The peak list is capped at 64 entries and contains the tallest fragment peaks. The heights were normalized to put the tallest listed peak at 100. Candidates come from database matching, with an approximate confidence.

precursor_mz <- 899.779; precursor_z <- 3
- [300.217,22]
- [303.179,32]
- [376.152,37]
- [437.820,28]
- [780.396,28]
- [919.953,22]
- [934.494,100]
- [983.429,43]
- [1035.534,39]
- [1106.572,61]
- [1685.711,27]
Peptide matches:
- M(+15.99)DIIQHGGDPQVGNLATPINASAFSK | low, 60%
- none of these | low, 40%
Neutral mass: 2696.315 Da
Annotated peaks: b3 at 376.15; y9 at 934.49; b9 at 983.43; y10 at 1035.53; y11 at 1106.57

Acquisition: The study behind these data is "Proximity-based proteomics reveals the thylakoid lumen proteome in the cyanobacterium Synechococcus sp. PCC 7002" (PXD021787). The study's record names Synechococcus sp. and Picosynechococcus sp. PCC 7002. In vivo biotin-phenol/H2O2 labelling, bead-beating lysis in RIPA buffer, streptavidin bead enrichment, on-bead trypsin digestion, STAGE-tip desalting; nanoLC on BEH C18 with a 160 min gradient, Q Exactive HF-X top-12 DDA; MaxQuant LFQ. Experimental condition: strain: PCC 7002; material: cells; medium: A+ medium, 37 °C, continuous light; treatment: biotin-phenol 2.5 mM 30 min then H2O2 10 mM 1 min (APEX2 labelling); extract: streptavidin enrichment of biotinylated proteins, on-bead trypsin digest. Peptides were generated by digestion with trypsin. Instrument used: Q Exactive HF-X. The software merged each recognised isotope cluster into one peak at charge 1.